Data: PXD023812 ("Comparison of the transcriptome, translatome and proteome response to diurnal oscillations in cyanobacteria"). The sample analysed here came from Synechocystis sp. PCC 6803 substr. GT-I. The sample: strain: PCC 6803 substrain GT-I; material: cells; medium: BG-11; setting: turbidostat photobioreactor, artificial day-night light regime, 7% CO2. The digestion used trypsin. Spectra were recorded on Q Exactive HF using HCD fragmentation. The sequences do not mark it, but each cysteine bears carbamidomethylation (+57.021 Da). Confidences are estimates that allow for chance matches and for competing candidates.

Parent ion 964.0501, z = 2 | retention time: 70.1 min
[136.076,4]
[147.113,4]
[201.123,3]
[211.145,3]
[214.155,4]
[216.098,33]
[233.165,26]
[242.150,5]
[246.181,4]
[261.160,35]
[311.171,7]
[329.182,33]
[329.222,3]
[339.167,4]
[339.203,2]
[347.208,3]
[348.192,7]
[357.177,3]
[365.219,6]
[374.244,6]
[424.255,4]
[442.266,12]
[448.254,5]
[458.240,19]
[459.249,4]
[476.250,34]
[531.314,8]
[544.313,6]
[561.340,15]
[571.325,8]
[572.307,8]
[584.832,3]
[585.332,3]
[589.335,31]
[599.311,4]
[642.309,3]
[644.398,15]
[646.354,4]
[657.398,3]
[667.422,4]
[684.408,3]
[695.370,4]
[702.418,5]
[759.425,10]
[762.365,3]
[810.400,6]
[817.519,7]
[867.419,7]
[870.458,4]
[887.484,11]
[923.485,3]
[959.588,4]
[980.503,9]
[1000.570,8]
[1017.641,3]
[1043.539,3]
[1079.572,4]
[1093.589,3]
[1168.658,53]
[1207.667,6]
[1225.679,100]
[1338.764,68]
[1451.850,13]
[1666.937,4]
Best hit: FISQIIGPAIQDLGDIVK
Estimated confidence: confident
Chemical formula: C89H147N21O26 | Precursor error: +1.6 ppm | Bonds covered: 12 of 17 | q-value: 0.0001 | Protein match: Sll1272 protein (sll1272, P73542) | Organism: Synechocystis sp. | Stretches of unproven order: F1-I2, P8-A9, Q11-D12, G14-I16
Peaks accounted for: 147.113 y1; 246.181 y2; 531.314 y5; 644.398 y6; 887.484 y8; 1000.570 y9; 584.832 y11^2+; 1225.679 y12; 1338.764 y13; 1451.850 y14; 1666.937 y16; 261.160 b2; 348.192 b3; 476.250 b4; 589.335 b5; 702.418 b6; 870.458 y8-NH3; 1207.667 y12-H2O; 458.240 b4-H2O; 571.325 b5-H2O; 572.307 b5-NH3; 684.408 b6-H2O; 233.165 a2; 448.254 a4; 561.340 a5; 201.123 internal IS; 214.155 internal QI-CO; 216.098 internal SQ; 242.150 internal QI; 311.171 internal ISQ-H2O; 329.182 internal ISQ; 339.203 internal IGPA; 357.177 internal IQD; 442.266 internal ISQI; 585.332 y11^2+ isotope